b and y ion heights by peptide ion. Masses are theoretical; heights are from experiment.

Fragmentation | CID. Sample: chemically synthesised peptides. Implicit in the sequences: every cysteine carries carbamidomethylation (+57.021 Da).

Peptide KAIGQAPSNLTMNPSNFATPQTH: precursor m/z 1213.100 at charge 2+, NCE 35
385.1830 3 y3
482.2358 60 y4
498.3035 6 b5
541.3036 3 b11^2+
569.3406 25 b6
583.2834 19 y5
654.3206 7 y6
666.3933 3 b7
723.3275 3 y13^2+
753.4254 4 b8
801.3890 16 y7
867.4683 7 b9
880.4070 3 y16^2+
886.4434 1 b17^2+
915.4319 7 y8
928.9334 4 y17^2+
964.4520 4 y18^2+
972.4858 3 b19^2+
980.5524 18 b10
1002.4639 10 y9
1028.4813 3 y19^2+
1056.9919 7 y20^2+
1081.6000 31 b11
1085.0415 1 b21^2+
1099.5167 100 y10
1113.5341 12 y21^2+
1135.5653 28 b22^2+
1149.0526 24 y22^2+
1213.5596 1 y11
1326.6835 75 b13
1344.6001 18 y12
1423.7362 3 b14
1445.6478 31 y13
1510.7682 10 b15
1558.7318 12 y14
1624.8112 16 b16
1672.7748 7 y15
1759.8068 3 y16
1771.8796 13 b17
1842.9167 21 b18
1856.8596 50 y17
1927.8967 16 y18
1943.9644 81 b19

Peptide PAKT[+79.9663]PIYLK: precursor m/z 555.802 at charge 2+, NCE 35
169.0972 2 b2
239.6067 6 b4^2+
260.1969 3 y2
268.6758 1 y4^2+
288.1331 1 b5^2+
297.1921 8 b3
317.2021 2 y5^2+
344.6751 1 b6^2+
407.7092 1 y6^2+
423.2602 11 y3
426.2068 3 b7^2+
471.7566 12 y7^2+
478.2061 4 b4
482.7488 2 b8^2+
507.2752 100 y8^2+
536.3442 3 y4
633.3970 32 y5
688.3430 3 b6
814.4110 3 y6
851.4063 2 b7
942.5060 4 y7
964.4904 6 b8
1013.5431 2 y8

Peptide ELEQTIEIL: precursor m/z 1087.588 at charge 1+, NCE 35
500.2351 2 b4
601.2828 4 b5
714.3668 20 b6
716.4189 3 y6
843.4094 34 b7
845.4615 5 y7
956.4935 100 b8
958.5455 3 y8

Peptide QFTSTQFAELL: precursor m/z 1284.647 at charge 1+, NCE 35
565.2617 2 b5
592.3341 1 y5
693.3203 3 b6
720.3926 5 y6
821.4404 2 y7
840.3887 8 b7
911.4258 10 b8
1009.5201 3 y9
1040.4684 37 b9
1153.5524 100 b10
1156.5885 1 y10

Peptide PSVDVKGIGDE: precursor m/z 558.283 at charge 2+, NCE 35
185.0921 26 b2
263.0874 9 y2
284.1605 14 b3
309.6583 2 y6^2+
313.6790 26 b6^2+
320.1089 20 y3
342.1898 2 b7^2+
359.1925 1 y7^2+
398.7318 7 b8^2+
399.1874 68 b4
427.2425 6 b9^2+
433.1929 6 y4
466.2402 8 y9^2+
484.7560 70 b10^2+
490.2144 26 y5
498.2558 38 b5
509.7562 17 y10^2+
618.3093 58 y6
626.3508 25 b6
683.3723 12 b7
717.3777 91 y7
796.4564 54 b8
832.4047 95 y8
853.4778 13 b9
931.4731 100 y9
968.5048 17 b10
1018.5051 68 y10

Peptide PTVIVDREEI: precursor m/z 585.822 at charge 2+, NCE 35
199.1077 8 b2
261.1445 2 y2
298.1761 19 b3
380.6954 2 y6^2+
390.1871 1 y3
391.2320 6 b7^2+
411.2602 21 b4
437.2375 10 y7^2+
455.7533 7 b8^2+
486.7717 9 y8^2+
510.3286 22 b5
520.2745 100 b9^2+
537.2955 6 y9^2+
546.2882 13 y4
625.3555 5 b6
661.3151 33 y5
760.3835 73 y6
781.4567 7 b7
873.4677 56 y7
910.4993 14 b8
972.5360 48 y8
1039.5419 13 b9
1073.5837 10 y9

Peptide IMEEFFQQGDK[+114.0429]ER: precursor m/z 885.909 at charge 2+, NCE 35
304.1616 6 y2
374.1744 4 b3
423.7068 2 y6^2+
487.7361 1 y7^2+
503.2170 8 b4
546.2994 38 y3
561.2703 2 y8^2+
634.8046 8 y9^2+
650.2854 12 b5
661.3264 18 y4
699.3259 10 y10^2+
718.3478 100 y5
763.8472 22 y11^2+
797.3538 16 b6
798.8536 3 b12^2+
829.3674 45 y12^2+
846.4064 67 y6
925.4124 13 b7
974.4650 56 y7
1053.4709 20 b8
1110.4924 4 b9
1121.5334 72 y8
1225.5194 12 b10
1268.6018 36 y9
1397.6444 10 y10
1467.6573 6 b11
1526.6870 8 y11
1596.6998 9 b12

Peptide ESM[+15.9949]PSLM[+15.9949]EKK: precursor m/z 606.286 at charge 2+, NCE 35
275.2078 19 y2
364.1173 12 b3
498.2487 31 y8^2+
533.2332 25 b9^2+
541.7646 25 y9^2+
551.2858 12 y4
848.4546 100 y7
937.3641 12 b8